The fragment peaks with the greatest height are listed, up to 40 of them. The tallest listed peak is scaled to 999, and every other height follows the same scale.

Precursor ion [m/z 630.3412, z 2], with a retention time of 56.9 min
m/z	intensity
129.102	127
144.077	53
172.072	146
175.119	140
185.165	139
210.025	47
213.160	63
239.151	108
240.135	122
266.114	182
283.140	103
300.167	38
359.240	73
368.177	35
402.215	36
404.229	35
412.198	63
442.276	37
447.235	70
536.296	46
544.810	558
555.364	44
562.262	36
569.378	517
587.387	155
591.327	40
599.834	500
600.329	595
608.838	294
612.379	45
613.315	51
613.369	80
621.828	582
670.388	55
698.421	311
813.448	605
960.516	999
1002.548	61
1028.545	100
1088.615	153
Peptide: [+43.0058]-QKFDEPIAIR
Confidence: highly likely, 85%
Competing matches: something else, less likely, 15%
Modifications: carbamylation on the N-terminus | Formula: C56H90N16O17 | Bond coverage: 7 of 9 | From protein: Pyridine nucleotide-disulphide oxidoreductase family protein (cbdbA143, A0A916KLI9) | Precursor neutral mass: 1258.668 Da | Order not fixed by the main ion series: P6-I7, A8-I9
Peak identities: a1 144.077; b1 172.072; y1 175.119; b2-NH3 283.140; b2 300.167; y3 359.240; b3 447.235; y9-NH3²⁺ 536.296; y9²⁺ 544.810; b4 562.262; y5 569.378; p-NH3²⁺ 621.828; y6 698.421; y7 813.448; y8 960.516; y9 1088.615

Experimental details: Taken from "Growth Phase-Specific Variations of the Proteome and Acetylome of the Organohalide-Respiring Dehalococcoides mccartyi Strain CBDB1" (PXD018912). Sample from Dehalococcoides mccartyi CBDB1. Sample details: strain: CBDB1; material: cells; medium: carbonate-buffered synthetic medium with acetate, hydrogen and 1,2,3-trichlorobenzene. The enzyme used for digestion was trypsin.